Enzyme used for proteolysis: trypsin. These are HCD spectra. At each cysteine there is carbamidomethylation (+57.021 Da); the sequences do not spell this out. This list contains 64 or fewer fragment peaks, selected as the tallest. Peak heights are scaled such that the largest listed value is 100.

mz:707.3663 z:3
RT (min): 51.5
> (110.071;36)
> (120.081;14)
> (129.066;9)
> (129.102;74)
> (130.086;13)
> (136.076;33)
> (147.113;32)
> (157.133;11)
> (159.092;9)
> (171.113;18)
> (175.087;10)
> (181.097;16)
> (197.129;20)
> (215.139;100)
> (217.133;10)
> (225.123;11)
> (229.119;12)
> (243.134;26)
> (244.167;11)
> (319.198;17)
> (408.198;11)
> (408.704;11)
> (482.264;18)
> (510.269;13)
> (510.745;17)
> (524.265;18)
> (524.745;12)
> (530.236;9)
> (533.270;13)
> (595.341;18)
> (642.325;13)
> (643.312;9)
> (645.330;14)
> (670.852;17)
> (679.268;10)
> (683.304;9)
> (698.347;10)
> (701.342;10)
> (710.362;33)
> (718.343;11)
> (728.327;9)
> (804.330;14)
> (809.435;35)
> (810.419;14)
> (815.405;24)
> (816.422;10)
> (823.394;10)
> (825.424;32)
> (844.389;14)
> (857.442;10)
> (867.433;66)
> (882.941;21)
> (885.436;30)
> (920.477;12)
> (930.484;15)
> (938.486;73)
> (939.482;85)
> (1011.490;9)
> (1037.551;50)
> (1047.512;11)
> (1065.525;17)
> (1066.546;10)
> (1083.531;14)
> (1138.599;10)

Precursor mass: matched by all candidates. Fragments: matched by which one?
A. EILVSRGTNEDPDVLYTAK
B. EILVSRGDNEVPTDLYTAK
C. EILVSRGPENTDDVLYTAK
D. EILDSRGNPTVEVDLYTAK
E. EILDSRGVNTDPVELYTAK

D

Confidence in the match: 99%
Interpreted peaks: y1-H2O at 129.102; y1-NH3 at 130.086; immonium Y at 136.076; y1 at 147.113; a2 at 215.139; b2-H2O at 225.123; internal LD at 229.119; b2 at 243.134; y3 at 319.198; y4 at 482.264; y9-H2O(2+) at 510.269; b10-H2O(2+) at 533.270; y5 at 595.341; y6 at 710.362; y7 at 809.435; y15-H2O(2+) at 816.422; y15(2+) at 825.424; a8 at 857.442; b8-H2O at 867.433; y16(2+) at 882.941; b8 at 885.436; y8-H2O at 920.477; y17-H2O(2+) at 930.484; y8 at 938.486; y17(2+) at 939.482; y9 at 1037.551; b10-H2O at 1065.525; b10 at 1083.531; y10 at 1138.599